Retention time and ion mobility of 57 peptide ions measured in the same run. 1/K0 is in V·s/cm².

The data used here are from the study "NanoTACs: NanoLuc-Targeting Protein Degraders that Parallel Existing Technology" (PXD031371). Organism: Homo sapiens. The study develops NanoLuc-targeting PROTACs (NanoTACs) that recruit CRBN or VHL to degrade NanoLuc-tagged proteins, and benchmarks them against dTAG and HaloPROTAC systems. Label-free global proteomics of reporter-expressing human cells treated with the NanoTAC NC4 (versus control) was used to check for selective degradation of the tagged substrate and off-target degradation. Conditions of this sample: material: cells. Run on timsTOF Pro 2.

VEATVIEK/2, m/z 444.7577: 38.3 min, 1/K0 0.779
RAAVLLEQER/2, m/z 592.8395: 40.0 min, 1/K0 0.898
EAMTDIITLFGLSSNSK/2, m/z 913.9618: 110.4 min, 1/K0 1.117
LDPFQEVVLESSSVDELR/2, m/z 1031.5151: 107.1 min, 1/K0 1.158
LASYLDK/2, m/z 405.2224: 41.9 min, 1/K0 0.732
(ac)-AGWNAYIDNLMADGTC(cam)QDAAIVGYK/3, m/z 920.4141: 114.8 min, 1/K0 1.074
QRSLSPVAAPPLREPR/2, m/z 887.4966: 119.0 min, 1/K0 1.201
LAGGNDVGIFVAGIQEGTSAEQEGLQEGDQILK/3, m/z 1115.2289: 109.1 min, 1/K0 1.100
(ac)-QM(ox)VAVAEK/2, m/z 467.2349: 43.2 min, 1/K0 0.773
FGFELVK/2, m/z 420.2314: 77.9 min, 1/K0 0.751
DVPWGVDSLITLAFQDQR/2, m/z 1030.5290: 116.3 min, 1/K0 1.185
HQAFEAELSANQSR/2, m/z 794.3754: 46.5 min, 1/K0 1.008
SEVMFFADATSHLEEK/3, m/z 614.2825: 88.0 min, 1/K0 0.898
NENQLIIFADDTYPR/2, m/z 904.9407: 93.6 min, 1/K0 1.088
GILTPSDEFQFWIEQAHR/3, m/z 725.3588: 105.2 min, 1/K0 0.924
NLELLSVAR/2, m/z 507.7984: 75.6 min, 1/K0 0.816
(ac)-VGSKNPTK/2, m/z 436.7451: 10.2 min, 1/K0 0.765
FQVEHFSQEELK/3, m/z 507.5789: 62.6 min, 1/K0 0.781
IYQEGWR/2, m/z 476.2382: 45.6 min, 1/K0 0.773
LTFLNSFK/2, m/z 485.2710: 80.2 min, 1/K0 0.818
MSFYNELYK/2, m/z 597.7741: 76.5 min, 1/K0 0.902
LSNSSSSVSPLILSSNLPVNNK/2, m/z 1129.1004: 89.5 min, 1/K0 1.272
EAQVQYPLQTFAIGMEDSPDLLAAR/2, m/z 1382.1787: 110.3 min, 1/K0 1.370
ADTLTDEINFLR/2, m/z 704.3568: 95.1 min, 1/K0 0.973
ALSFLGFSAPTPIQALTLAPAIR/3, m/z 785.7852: 115.9 min, 1/K0 1.059
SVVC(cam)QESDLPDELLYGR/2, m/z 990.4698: 93.7 min, 1/K0 1.099
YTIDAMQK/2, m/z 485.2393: 46.9 min, 1/K0 0.799
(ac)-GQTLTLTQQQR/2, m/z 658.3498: 76.4 min, 1/K0 0.928
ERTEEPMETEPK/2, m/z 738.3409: 34.3 min, 1/K0 0.960
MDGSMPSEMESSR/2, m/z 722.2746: 50.1 min, 1/K0 0.954
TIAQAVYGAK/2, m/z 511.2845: 47.4 min, 1/K0 0.816
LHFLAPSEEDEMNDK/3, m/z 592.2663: 65.6 min, 1/K0 0.796
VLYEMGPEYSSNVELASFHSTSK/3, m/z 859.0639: 86.7 min, 1/K0 1.005
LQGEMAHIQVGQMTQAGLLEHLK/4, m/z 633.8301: 88.7 min, 1/K0 0.949
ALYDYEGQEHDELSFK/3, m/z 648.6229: 75.7 min, 1/K0 0.824
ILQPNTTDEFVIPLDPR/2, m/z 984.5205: 98.3 min, 1/K0 1.165
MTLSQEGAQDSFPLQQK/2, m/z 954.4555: 74.4 min, 1/K0 1.113
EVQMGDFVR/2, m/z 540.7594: 64.4 min, 1/K0 0.839
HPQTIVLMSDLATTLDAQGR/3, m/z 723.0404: 96.9 min, 1/K0 0.904
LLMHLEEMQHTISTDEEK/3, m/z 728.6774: 75.5 min, 1/K0 0.924
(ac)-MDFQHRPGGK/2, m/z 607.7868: 42.4 min, 1/K0 0.885
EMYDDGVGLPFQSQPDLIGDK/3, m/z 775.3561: 98.6 min, 1/K0 0.887
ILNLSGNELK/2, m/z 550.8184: 64.9 min, 1/K0 0.862
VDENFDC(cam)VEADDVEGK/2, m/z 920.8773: 68.1 min, 1/K0 1.058
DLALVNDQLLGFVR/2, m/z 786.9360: 107.6 min, 1/K0 1.030
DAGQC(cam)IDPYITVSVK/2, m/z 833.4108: 86.1 min, 1/K0 1.051
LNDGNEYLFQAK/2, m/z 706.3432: 66.2 min, 1/K0 0.966
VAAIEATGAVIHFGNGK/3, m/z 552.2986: 74.3 min, 1/K0 0.850
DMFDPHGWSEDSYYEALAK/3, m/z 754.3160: 97.3 min, 1/K0 0.875
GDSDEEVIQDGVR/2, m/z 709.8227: 53.5 min, 1/K0 0.949
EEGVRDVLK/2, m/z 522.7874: 41.4 min, 1/K0 0.836
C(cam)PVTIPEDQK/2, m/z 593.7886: 45.6 min, 1/K0 0.869
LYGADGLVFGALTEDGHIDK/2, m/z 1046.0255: 96.3 min, 1/K0 1.294
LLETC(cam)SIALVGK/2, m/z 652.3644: 76.8 min, 1/K0 0.949
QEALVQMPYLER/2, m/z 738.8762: 66.8 min, 1/K0 0.992
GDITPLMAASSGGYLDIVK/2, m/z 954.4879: 101.1 min, 1/K0 1.148
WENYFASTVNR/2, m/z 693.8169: 75.6 min, 1/K0 0.954